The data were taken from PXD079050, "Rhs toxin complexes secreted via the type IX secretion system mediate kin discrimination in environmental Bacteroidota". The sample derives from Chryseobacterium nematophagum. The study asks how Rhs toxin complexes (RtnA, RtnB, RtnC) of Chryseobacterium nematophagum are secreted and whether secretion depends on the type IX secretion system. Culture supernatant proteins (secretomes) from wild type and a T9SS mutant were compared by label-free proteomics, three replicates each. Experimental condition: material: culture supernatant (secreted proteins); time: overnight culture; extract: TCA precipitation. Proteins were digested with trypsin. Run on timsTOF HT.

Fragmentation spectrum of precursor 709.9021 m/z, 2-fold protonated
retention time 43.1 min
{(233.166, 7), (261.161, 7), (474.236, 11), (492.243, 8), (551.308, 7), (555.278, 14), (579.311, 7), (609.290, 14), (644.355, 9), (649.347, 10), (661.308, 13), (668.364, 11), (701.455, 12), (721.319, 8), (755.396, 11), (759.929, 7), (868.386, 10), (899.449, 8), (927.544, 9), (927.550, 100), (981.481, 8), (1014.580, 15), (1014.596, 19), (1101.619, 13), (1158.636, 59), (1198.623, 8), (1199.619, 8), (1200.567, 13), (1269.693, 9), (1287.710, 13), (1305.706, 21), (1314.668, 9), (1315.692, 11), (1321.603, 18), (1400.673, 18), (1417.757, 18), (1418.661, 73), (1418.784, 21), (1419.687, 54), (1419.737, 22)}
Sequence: LFGSSPESQLIIK [99%]
Modifications: none
Chemical formula: C65H107N15O20
Calculated mass: 1417.7817 Da
Matched intensity: 46%
Backbone bonds with an ion: 6 of 12
Residues whose order the peaks leave open: P6-E7, S8-K13
Labelled peaks:
| m/z | ion |
|---|---|
| 233.166 | a2 |
| 261.161 | b2 |
| 474.236 | b5-H2O |
| 492.243 | b5 |
| 551.308 | y10 2+ |
| 555.278 | int PESQL |
| 644.355 | y12-H2O 2+ |
| 668.364 | int PESQLI |
| 701.455 | y6 |
| 927.550 | y8 |
| 1014.580 | y9 |
| 1101.619 | y10 |
| 1158.636 | y11 |
| 1287.710 | y12-H2O |
| 1305.706 | y12 |
| 1418.784 | precursor |